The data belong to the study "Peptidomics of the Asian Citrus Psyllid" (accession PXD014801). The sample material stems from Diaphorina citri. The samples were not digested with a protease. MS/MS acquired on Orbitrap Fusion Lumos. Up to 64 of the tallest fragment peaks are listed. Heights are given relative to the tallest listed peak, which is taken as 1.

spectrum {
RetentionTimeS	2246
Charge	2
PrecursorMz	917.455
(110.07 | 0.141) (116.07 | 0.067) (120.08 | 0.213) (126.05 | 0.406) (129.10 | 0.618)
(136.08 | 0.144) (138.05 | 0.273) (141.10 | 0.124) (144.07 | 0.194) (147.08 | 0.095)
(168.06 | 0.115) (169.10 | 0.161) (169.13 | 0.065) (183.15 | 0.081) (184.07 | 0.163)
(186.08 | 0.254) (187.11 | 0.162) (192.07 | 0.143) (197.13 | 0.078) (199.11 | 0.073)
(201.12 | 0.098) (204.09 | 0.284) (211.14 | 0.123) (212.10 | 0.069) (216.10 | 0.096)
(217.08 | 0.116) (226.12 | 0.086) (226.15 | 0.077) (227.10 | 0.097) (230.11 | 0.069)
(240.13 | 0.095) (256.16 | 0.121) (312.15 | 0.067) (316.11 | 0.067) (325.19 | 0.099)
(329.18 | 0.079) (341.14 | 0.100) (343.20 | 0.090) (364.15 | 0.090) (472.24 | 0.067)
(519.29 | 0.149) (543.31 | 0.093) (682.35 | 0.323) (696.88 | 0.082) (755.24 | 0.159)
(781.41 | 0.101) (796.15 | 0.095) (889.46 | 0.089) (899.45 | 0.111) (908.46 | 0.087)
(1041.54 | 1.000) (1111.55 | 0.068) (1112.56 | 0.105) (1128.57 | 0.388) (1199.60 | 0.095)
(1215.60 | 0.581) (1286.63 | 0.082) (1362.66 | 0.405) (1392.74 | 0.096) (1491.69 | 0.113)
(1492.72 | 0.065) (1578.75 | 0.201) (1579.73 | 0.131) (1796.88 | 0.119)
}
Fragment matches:
  120.08 immonium F
  136.08 immonium Y
  201.12 y2-H2O
  217.08 int. SE
  256.16 b3
  325.19 b4-H2O
  343.20 b4
  364.15 int. SEF
  472.24 b5
  519.29 y5
  682.35 y6
  781.41 y7
  908.46 prec-H2O^2
  1041.54 y9
  1111.55 y10-NH3
  1128.57 y10
  1215.60 y11
  1362.66 y12
  1491.69 y13
  1578.75 y14
Proposed sequence: AAISEFSSPYVYSRGLS - very high, 99%
Modified residues: none | Elemental formula: C83H124N20O27 | Theoretical neutral mass: 1832.8945 Da | Share of listed intensity explained: 43% | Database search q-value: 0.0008 | Measured neutral mass: 1832.895 Da